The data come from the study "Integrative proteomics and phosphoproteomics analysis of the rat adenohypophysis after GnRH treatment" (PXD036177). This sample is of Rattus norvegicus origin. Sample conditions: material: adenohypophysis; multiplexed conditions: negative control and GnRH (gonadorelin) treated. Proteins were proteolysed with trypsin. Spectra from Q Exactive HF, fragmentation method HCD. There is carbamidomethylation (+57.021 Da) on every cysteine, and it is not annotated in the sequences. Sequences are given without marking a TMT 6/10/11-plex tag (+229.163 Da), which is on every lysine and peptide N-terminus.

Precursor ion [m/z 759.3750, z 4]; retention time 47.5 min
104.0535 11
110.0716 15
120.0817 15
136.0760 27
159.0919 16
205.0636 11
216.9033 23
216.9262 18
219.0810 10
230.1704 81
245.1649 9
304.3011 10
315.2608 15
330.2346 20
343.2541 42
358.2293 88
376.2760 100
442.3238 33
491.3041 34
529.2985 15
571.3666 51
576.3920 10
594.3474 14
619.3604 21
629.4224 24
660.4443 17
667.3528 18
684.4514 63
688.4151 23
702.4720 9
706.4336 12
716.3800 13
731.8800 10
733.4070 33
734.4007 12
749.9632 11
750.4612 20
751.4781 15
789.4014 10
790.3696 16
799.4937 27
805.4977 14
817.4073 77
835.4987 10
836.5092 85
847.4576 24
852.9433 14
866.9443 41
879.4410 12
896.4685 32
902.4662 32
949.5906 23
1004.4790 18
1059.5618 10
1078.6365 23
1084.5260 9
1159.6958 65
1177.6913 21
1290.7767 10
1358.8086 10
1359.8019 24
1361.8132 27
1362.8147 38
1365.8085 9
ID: VTYLVHDFEEGGGVAM(+15.99)GMYNQDK (95%)
PTMs: oxidation on M16; Molecular formula: C128[13C]8H206N30[15N]2O42S2; Calculated monoisotopic mass: 3033.4618 Da; Precursor mass error: +3.0 ppm; Backbone bonds with an ion: 15 of 22; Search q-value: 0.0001; Measured neutral mass: 3033.471 Da; Stretches of unproven order: V1-L4, H6-D7, F8-E9
Peak assignments:
104.0535 imm(M)
110.0716 imm(H)
120.0817 imm(F)
136.0760 imm(Y)
230.1704 cleaved tag
376.2760 y1
491.3041 y2
529.2985 b7 2+
619.3604 y3
667.3528 b9 2+
688.4151 b4-H2O
706.4336 b4
716.3800 y4-NH3
731.8800 b10 2+
733.4070 y4
805.4977 b5
817.4073 b13 2+
866.9443 b14 2+
879.4410 y5-NH3
896.4685 y5
902.4662 b15 2+
1004.4790 b17 2+
1084.5260 y7